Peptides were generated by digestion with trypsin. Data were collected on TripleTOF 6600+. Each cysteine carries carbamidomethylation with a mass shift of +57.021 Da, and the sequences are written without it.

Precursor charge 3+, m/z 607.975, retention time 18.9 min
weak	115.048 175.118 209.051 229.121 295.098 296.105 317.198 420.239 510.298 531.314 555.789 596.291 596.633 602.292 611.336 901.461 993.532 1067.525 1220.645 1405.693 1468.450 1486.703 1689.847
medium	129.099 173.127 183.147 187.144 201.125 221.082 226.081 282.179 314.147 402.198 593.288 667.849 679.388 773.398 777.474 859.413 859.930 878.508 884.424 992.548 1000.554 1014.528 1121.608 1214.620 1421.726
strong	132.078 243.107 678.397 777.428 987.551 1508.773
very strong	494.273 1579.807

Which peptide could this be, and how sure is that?
NQASSNVENTVFDIKR (99%)

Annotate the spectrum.
int TV-CO = 173.127, y1 = 175.118, int TV = 201.125, b2-NH3 = 226.081, b2 = 243.107, b3 = 314.147, prec-NH3+++ = 602.292, y11++ = 667.849, y5 = 678.397, y6 = 777.474, y7 = 878.508, y8 = 992.548, y9 = 1121.608, y10 = 1220.645, y12 = 1421.726, y13 = 1508.773, y14 = 1579.807, y15-H2O = 1689.847

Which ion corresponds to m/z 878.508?
The ion y7 accounts for m/z 878.508: the last 7 residues (TVFDIKR), charge 1+.

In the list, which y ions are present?
y1, y5, y6, y7, y8, y9, y10, y11, y12, y13 and y14.